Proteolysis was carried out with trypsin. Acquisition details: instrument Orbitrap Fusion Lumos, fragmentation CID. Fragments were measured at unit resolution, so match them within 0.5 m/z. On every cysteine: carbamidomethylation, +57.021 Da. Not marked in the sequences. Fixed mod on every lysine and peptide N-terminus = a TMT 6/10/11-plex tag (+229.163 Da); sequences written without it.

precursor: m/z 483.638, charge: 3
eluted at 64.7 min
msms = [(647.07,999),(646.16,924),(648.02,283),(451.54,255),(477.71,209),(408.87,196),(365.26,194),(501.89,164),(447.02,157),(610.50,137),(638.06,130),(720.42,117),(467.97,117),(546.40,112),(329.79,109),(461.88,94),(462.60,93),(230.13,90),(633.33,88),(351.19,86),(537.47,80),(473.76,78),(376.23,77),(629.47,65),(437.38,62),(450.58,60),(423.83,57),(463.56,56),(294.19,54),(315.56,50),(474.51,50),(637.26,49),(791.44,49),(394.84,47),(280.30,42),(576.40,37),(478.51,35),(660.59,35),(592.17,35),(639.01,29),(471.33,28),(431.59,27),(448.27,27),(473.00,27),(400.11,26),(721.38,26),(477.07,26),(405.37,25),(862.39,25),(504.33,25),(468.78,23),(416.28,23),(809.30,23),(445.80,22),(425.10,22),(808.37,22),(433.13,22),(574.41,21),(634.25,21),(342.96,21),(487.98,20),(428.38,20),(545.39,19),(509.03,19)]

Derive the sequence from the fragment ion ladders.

Precursor: m/z 483.638; charge: 3+; neutral mass: 1447.892 Da.

Beginning at water plus a proton (19.018), read the y ions from the C-terminus:
y1 376.23: +357.21 = K(+229.16)
y3 576.40: +200.17 = a gap, perhaps A + E, or L/I + S, or T + V
y4 633.33: +56.93 = G
y5 720.42: +87.09 = S
y6 791.44: +71.02 = A
y7 862.39: +70.95 = A
Step from the final y ion to the whole peptide (MH+): 586.51 = K(+229.16) with the terminal +229.16

What the steps support is KAASG<gap 200.17>K; they leave the rest open.

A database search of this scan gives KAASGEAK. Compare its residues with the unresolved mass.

- EA: calculated 200.080, observed 200.17
Whole peptide: calculated 1447.897 Da, measured 1447.892.

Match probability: 0.99
Ion assignments: 329.79: b2++; 365.26: b3++; 376.23: y1; 408.87: b4++; 437.38: b5++; 477.71: precursor-H2O+++; 501.89: b6++; 576.40: y3; 633.33: y4; 634.25: y4 isotope; 720.42: y5; 721.38: y5 isotope; 791.44: y6; 862.39: y7